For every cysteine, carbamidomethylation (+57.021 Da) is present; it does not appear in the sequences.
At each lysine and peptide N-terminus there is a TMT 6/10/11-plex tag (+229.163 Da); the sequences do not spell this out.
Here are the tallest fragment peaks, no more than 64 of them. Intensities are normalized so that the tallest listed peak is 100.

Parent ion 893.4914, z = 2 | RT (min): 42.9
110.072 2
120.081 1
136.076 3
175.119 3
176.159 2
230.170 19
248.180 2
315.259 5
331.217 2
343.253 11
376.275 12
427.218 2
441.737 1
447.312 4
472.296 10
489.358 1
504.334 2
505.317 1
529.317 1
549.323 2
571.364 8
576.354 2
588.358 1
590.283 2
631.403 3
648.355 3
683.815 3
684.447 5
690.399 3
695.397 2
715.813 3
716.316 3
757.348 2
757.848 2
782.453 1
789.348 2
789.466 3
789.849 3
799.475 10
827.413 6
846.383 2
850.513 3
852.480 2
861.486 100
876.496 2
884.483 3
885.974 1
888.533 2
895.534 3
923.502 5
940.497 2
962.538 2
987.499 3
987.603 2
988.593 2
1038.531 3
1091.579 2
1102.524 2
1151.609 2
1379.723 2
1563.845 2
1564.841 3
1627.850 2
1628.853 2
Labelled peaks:
- 376.275: y1 +K
- 447.312: y2 +A
- 695.397: y4 +TM(ox)
- 987.499: y6 +YE
- 1102.524: y7 +D
- 343.253: b1 +I
- 472.296: b2 +E
- 571.364: b3 +V
- 684.447: b4 +I
- 799.475: b5 +D
- 962.538: b6 +Y
- 1091.579: b7 +E
- 923.502: y6-CH4SO
- 1038.531: y7-CH4SO
- 1151.609: y8-CH4SO
- 1379.723: y10-CH4SO
- 315.259: a1
- 861.486: precursor-CH4SO++
- 884.483: precursor-H2O++
- 136.076: immonium Y
- 230.170: intact tag
Putative IDs:
* IEVIDYETM(ox)AK, probability 0.99
Theoretical neutral mass: 1784.9636 Da
Mass error: +2.6 ppm
Share of listed intensity explained: 69%
Bond coverage: 9 of 10
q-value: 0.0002
Protein: Pyruvate:ferredoxin oxidoreductase (nifJ, A0ABX6NC80)
Location: 183-193
Observed mass: 1784.968 Da
Likely interfering peptide: AEFAPHM(ox)DNGDFIVVVNAEK [z=3] - y2 505.317, y3 576.354, b4 648.355, y4 690.399, y5 789.466, y6 888.533, y7 987.603

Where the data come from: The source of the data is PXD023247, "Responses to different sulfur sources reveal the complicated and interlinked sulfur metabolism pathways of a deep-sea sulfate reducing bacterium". Biological source: Oceanidesulfovibrio marinus. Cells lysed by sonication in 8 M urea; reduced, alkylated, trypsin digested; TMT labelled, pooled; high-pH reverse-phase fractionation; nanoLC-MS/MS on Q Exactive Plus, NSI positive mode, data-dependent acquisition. Sample details: run type: fraction series; strain: CS1; material: cells. Peptides were generated by digestion with trypsin. The measurements used Q Exactive Plus as the mass spectrometer and HCD for fragmentation.